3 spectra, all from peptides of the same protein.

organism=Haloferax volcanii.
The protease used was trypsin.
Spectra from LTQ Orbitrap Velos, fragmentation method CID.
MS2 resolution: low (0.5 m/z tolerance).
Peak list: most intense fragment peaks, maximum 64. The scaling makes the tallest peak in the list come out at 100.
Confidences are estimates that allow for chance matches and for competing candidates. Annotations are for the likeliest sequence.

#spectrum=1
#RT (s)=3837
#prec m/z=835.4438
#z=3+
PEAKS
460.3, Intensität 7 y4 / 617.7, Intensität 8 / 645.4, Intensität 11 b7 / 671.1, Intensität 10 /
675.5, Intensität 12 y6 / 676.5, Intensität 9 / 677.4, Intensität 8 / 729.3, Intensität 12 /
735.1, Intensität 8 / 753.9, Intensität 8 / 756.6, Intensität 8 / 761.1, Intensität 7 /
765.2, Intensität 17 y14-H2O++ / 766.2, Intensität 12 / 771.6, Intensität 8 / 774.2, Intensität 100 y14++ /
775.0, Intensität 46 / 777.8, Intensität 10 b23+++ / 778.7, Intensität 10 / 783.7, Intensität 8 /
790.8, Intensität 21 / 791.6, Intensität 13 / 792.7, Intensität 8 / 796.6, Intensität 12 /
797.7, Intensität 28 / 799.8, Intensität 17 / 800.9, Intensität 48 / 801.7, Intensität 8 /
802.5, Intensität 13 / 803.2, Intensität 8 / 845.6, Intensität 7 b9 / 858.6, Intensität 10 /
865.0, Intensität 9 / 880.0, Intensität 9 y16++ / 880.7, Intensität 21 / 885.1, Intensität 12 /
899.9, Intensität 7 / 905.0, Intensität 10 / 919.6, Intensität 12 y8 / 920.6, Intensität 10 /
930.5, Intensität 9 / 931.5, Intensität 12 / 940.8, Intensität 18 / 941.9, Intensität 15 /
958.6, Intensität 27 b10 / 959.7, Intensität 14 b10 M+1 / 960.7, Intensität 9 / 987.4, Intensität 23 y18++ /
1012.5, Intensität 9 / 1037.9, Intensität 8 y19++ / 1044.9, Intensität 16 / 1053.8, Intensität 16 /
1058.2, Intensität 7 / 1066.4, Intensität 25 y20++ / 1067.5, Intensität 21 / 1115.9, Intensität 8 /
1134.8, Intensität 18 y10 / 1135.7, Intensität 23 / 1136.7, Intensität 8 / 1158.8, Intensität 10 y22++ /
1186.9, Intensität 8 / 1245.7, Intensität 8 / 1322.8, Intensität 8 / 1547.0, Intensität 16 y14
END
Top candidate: TSGKGTLTVLPESVNTEDSKATIR 0.99

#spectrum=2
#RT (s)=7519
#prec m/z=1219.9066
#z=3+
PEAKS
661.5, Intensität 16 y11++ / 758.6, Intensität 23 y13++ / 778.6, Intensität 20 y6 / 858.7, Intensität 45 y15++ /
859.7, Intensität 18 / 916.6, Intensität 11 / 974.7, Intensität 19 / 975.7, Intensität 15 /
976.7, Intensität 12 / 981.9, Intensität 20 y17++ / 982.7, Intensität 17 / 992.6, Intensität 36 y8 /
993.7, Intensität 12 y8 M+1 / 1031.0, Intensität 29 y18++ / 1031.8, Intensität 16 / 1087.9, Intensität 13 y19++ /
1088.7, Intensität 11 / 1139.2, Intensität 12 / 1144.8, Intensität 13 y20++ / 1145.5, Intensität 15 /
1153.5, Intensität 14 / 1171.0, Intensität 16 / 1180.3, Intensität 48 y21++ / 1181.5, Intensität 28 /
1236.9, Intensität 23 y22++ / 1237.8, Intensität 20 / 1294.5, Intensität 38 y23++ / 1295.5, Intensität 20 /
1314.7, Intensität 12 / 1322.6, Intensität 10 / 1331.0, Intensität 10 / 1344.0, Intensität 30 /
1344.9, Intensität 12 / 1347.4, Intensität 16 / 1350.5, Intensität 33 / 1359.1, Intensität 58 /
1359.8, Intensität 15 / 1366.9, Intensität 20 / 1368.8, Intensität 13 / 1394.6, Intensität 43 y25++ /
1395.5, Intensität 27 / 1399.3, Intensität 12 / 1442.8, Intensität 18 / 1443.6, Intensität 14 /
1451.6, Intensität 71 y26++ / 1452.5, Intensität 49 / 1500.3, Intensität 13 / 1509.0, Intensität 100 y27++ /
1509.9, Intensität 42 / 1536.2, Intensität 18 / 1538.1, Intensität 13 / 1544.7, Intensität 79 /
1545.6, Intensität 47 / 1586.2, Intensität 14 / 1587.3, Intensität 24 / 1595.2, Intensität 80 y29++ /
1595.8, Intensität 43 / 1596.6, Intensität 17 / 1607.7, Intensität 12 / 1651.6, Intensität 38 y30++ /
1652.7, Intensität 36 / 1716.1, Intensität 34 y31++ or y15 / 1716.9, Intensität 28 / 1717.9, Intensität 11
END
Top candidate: NLELTADNAEDIANIVMDAEGHTIDVDQSTMRR 0.99

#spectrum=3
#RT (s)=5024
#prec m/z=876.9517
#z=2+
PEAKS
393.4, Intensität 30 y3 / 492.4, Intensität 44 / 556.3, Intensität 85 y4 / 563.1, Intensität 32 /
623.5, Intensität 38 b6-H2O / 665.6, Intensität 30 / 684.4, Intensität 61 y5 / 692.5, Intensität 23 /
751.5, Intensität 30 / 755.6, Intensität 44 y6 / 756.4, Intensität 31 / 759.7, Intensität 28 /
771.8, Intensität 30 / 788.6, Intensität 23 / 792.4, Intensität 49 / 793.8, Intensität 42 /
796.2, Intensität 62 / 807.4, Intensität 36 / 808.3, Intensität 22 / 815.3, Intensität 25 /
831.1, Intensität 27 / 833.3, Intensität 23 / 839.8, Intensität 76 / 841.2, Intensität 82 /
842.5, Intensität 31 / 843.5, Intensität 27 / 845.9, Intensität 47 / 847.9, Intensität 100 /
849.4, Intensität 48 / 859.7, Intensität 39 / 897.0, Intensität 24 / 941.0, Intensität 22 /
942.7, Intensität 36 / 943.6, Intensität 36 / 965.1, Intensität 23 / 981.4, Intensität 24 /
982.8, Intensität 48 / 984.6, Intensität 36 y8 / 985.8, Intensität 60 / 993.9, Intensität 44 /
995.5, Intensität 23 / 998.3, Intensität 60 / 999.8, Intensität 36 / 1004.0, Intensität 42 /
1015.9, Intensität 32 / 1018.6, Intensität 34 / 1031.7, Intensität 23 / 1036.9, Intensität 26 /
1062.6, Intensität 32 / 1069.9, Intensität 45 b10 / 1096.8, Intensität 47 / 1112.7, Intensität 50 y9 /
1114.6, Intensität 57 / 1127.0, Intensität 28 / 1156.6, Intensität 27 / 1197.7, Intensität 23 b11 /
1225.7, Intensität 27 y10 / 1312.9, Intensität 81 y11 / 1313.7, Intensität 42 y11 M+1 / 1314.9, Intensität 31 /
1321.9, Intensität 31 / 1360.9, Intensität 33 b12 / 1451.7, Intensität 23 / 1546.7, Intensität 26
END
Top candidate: EVLVSLQQTAQYAM(ox)R 0.99

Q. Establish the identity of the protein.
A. AbrB/MazE/SpoVT family DNA-binding domain-containing protein (FQA18_03420, A0A558GDY4).

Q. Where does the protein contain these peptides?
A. TSGKGTLTVLPESVNTEDSKATIR (38-61), NLELTADNAEDIANIVMDAEGHTIDVDQSTMRR (216-248), EVLVSLQQTAQYAMR (309-323).

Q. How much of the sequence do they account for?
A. The sequence coverage is 72 of 343 residues, equal to 21%.